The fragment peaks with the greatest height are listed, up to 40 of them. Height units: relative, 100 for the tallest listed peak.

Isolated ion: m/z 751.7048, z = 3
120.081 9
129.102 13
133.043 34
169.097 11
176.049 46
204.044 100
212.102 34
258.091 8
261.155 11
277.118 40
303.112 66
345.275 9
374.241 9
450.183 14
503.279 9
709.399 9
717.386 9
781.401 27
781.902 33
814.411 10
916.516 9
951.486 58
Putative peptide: [+43.0058]-C[+57.0215]VFELPAENAKPHDVEINK
How sure: 0.90
Modifications: carbamylation on the N-terminus and carbamidomethylation on C1; Formula: C98H153N27O32S; Theoretical neutral mass: 2252.0896 Da; Share of listed intensity explained: 86%; From protein: Vesicle-associated membrane protein-associated protein B (Vapb, Q9QY76)
Explained peaks:
y2	261.155
y3	374.241
y4	503.279
y6	717.386
y8	951.486
y14++	781.401
b1	204.044
b2	303.112
b3	450.183
y1-H2O	129.102
a1	176.049
int PA	169.097
int FE	277.118
immonium F	120.081
immonium C(cam)	133.043
y14++ isotope	781.902

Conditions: Organism(s): Mus musculus. Biotinylated probe pulldowns from NIH3T3 cell lysates; on-bead reduction, alkylation and trypsin digestion; C18 stage-tip desalting; TMT6/TMT10 labelling or label-free; Orbitrap Eclipse with real-time search and Q Exactive HF. Recorded for this sample: strain: NIH3T3; material: cell lysate; extract: biotinylated 20(S)-hydroxycholesterol probe pulldown. The proteins had been digested by trypsin. The data were collected using HCD fragmentation.